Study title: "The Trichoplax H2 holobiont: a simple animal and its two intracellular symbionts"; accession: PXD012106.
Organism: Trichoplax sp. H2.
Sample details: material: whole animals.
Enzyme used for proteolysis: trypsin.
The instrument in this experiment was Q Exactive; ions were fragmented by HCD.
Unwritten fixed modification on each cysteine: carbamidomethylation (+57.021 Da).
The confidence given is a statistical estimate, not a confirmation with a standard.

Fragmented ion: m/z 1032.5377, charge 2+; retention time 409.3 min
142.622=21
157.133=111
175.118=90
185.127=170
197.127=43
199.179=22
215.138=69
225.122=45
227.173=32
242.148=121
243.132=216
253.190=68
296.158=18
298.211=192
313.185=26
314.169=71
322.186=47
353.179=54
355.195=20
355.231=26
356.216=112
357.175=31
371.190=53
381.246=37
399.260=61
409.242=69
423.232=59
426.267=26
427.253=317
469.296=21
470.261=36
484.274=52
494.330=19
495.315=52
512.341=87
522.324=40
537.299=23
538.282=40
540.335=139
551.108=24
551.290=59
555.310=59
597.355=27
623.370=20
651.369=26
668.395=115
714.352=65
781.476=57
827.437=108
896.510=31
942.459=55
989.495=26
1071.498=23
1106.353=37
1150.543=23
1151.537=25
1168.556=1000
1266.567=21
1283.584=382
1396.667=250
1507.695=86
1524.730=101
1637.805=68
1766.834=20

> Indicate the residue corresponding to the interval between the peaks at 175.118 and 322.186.
For a gap of 147.068, the match is phenylalanine (F), with residue mass 147.068.

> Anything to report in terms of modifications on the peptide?
No.

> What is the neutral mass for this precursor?
Taking the proton mass 1.00728 off the m/z and then multiplying by 2 gives 2063.061 Da.

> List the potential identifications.
* ALLELQLDPEDLYQTFR | near certain

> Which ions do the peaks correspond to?
157.133 = a2, 175.118 = y1, 185.127 = b2, 199.179 = int(LL-CO), 215.138 = int(LE-CO), 225.122 = int(LE-H2O), 227.173 = int(LL), 242.148 = int(LQ), 243.132 = int(LE), 298.211 = b3, 322.186 = y2, 353.179 = int(ELQ-H2O), 355.231 = int(LQL), 356.216 = int(LLE), 357.175 = int(QLD), 371.190 = int(ELQ), 399.260 = a4, 409.242 = b4-H2O, 423.232 = y3, 427.253 = b4, 469.296 = int(LLEL), 470.261 = int(LQLD), 484.274 = int(LELQ), 512.341 = a5, 522.324 = b5-H2O, 540.335 = b5, 551.290 = y4, 651.369 = b6-NH3, 668.395 = b6, 714.352 = y5, 781.476 = b7, 827.437 = y6, 896.510 = b8, 942.459 = y7, 1071.498 = y8, 1150.543 = y9-H2O, 1151.537 = y9-NH3, 1168.556 = y9, 1266.567 = y10-NH3, 1283.584 = y10, 1396.667 = y11, 1507.695 = y12-NH3, 1524.730 = y12, 1637.805 = y13, 1766.834 = y14

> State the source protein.
Tr-type G domain-containing protein (TRIADDRAFT_37398, B3RSP1, Trichoplax adhaerens), residues 151 to 167.

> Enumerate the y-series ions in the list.
y1, y2, y3, y4, y5, y6, y7, y8, y9, y10, y11, y12, y13 and y14.

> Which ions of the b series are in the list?
b2, b3, b4, b5, b6, b7 and b8.